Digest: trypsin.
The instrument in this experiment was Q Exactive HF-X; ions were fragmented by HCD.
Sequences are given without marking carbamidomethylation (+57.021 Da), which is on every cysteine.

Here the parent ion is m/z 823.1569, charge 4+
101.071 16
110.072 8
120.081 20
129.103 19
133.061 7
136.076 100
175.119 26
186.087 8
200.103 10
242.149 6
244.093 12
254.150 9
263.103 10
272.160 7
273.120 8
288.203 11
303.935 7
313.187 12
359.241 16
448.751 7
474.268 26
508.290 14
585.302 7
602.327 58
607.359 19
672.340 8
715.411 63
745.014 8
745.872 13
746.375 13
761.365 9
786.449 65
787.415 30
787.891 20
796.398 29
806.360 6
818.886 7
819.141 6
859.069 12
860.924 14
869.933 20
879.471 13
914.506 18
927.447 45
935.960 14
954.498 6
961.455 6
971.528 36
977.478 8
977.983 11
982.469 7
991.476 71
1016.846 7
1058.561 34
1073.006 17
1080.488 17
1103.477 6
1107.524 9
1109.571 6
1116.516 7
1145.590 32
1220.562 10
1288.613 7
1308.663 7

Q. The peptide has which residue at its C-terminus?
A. It is arginine (R).

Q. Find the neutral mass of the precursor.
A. 3288.598 Da [(m/z − 1.00728) × 4].

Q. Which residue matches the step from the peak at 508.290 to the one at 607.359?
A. The separation is 99.069, consistent with valine (V) at residue mass 99.068.

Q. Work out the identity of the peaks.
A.
101.071 → imm(Q)
110.072 → imm(H)
120.081 → imm(F)
136.076 → imm(Y)
175.119 → y1
186.087 → int GQ
200.103 → int QA
242.149 → int IQ
244.093 → int DQ
254.150 → b3-18
263.103 → int FD
272.160 → b3
273.120 → int GSQ
288.203 → y2
313.187 → int QAI
359.241 → y3
448.751 → y8-18^2
474.268 → y4
508.290 → b5
585.302 → y5-17
602.327 → y5
607.359 → b6
672.340 → b13^2
715.411 → y6
745.872 → b14^2
746.375 → b14^2 M+1
786.449 → y7
787.891 → b15-17^2
796.398 → b15^2
859.069 → b24^3
860.924 → b16-18^2
869.933 → b16^2
879.471 → b9
914.506 → y8
927.447 → b17^2
954.498 → y9-17
971.528 → y9
982.469 → b18-18^2
991.476 → b18^2
1058.561 → y10
1073.006 → b19^2
1107.524 → b20-18^2
1116.516 → b20^2
1145.590 → y11
1308.663 → y12

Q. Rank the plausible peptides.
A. ASLVHVGSQPHTEFTFDQYSSGQAIQDAIR
Est. probability: 99%
Not ruled out: n/a